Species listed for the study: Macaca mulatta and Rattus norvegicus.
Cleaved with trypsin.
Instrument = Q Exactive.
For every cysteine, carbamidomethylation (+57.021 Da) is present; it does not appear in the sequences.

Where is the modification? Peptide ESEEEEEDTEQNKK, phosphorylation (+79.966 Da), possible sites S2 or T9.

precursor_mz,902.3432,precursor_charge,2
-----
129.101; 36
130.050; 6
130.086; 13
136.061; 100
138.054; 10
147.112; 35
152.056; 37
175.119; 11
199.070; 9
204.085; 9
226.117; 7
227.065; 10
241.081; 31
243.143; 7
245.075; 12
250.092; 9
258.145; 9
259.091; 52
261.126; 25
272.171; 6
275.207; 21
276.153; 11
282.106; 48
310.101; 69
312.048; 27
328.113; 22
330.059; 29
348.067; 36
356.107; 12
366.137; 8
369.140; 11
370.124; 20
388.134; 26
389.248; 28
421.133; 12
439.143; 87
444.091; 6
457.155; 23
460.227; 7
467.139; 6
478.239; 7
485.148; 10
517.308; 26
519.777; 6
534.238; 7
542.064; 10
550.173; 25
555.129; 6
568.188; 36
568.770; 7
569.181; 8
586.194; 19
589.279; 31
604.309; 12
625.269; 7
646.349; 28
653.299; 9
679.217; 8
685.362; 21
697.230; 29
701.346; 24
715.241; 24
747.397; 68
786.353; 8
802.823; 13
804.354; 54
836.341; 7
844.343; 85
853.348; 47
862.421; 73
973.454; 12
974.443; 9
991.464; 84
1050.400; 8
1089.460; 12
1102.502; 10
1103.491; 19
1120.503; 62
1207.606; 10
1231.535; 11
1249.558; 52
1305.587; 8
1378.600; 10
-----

For y(6) at 747.397, y(7) at 862.421 and y(8) at 991.464, S2 gives a match and placement on T9 gives none. The modified site is S2, giving ES[Phospho]EEEEEDTEQNKK.

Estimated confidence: very high, 98%
Ion assignments: y(8) = 991.464 | y(7) = 862.421 | y(6) = 747.397 | y(9) = 1120.503 | y(10) = 1249.558 | prec-H3PO4++ = 853.348 | y(1)-H2O = 129.101 | y(1) = 147.112 | y(5) = 646.349 | y(3) = 389.248 | y(4) = 517.308 | EEE internal = 388.134 | b(6)-H3PO4 = 715.241 | b(4)-H3PO4 = 457.155 | b(3)-H3PO4 = 328.113 | y(2) = 275.207 | EEE-H2O internal = 370.124 | y(9)-NH3 = 1103.491 | b(5)-H3PO4 = 586.194 | y(1)-NH3 = 130.086 | y(8)-H2O = 973.454 | y(10)-H2O = 1231.535 | y(9)-H2O = 1102.502 | y(11) = 1378.600 | y(8)-NH3 = 974.443 | b(2)-H3PO4 = 199.070 | y(10)++ = 625.269 | b(4) = 555.129